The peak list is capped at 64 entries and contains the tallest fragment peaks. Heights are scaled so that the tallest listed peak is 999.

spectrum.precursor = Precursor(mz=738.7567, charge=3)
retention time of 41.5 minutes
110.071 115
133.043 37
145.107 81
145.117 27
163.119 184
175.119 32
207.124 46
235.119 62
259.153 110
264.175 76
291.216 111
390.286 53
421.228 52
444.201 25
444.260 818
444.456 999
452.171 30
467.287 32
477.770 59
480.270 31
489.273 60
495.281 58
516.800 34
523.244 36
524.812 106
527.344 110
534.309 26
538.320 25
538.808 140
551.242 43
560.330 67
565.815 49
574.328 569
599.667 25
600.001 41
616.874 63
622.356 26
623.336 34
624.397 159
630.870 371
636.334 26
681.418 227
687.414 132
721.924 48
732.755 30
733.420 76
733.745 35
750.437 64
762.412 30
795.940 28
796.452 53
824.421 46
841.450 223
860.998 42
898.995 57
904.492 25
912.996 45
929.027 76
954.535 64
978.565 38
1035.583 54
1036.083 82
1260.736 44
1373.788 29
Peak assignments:
291.216	y1
390.286	y2
527.344	y3
264.175	y3^2
624.397	y4
681.418	y5
841.450	y6
421.228	y6^2
954.535	y7
477.770	y7^2
534.309	y8^2
929.027	y15^2
978.565	y16^2
259.153	b1
495.281	b3
623.336	b4
489.273	b7^2
538.808	b8^2
574.328	b9^2
1260.736	b10
630.870	b10^2
687.414	b11^2
795.940	b13^2
912.996	b15^2
824.421	y6-NH3
762.412	b5-NH3
480.270	b7-H2O^2
565.815	b9-NH3^2
622.356	b10-NH3^2
904.492	b15-NH3^2
467.287	a3
732.755	parent-H2O^3
207.124	internal PH-CO
235.119	internal PH
452.171	internal C(+57.02)GPH
110.071	imm. H
133.043	imm. C(cam)
145.107	intact tag
796.452	b13^2 iso1
Proposed peptides:
1) (+144.10)-NVHQRPTVALLC(+57.02)GPHVK(+144.10) (confidence 99%)
Monoisotopic mass: 2213.2459 Da | Bonds covered: 14 of 16 | From protein: Enhancer of mRNA-decapping protein 3 (EDC3, Q96F86) | Residues: 330-346 | Organism: Homo sapiens | Observed mass: 2213.248 Da

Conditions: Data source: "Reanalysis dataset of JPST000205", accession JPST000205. Species of origin: Homo sapiens. Conditions of this sample: strain: HCT116; material: cells; health: colorectal cancer; itraq mix: metastatic clone (116, 117) vs non-metastatic parent clone (114, 115). Digestion protease: trypsin. The mass spectrometer was LTQ Orbitrap Velos.